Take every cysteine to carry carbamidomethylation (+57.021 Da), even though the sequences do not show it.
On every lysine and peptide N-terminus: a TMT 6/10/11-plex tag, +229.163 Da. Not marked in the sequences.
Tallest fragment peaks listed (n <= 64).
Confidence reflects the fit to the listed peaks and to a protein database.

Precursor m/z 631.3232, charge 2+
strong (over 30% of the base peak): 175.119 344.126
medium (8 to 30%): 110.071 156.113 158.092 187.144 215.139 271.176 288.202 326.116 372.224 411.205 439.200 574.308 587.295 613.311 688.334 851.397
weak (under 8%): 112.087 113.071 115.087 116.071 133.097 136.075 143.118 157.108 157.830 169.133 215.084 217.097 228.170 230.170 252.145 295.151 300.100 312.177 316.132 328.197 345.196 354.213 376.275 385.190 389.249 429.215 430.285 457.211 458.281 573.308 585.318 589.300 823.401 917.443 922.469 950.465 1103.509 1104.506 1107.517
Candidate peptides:
* DIDDYVHR, 0.99
Mods: only the fixed ones; Matched intensity: 46%; Bond coverage: 7 of 7; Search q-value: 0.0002; From protein: RNA helicase (CHLRE_10g427700v5, A0A2K3D9L7); Protein positions: 494-501; Precursor neutral mass: 1260.632 Da; Order taken from the database: none
Fragment assignments:
mz,ion
175.119,y1
158.092,y1-17
688.334,b4
110.071,Imm-H
574.308,y4
851.397,b5
573.308,b3
230.170,tag ion
112.087,Imm-R-17
917.443,y7
345.196,b1
950.465,b6
295.151,y2-17
157.108,y1-18
136.075,Imm-Y
312.177,y2
922.469,a6
823.401,a5
458.281,b2
430.285,a2

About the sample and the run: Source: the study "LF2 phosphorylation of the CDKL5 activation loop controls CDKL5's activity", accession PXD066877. Species of origin: Chlamydomonas reinhardtii. Experimental condition: method: TMT 6-plex, Q Exactive Plus. The protease used was trypsin. The peptide ions were fragmented by HCD.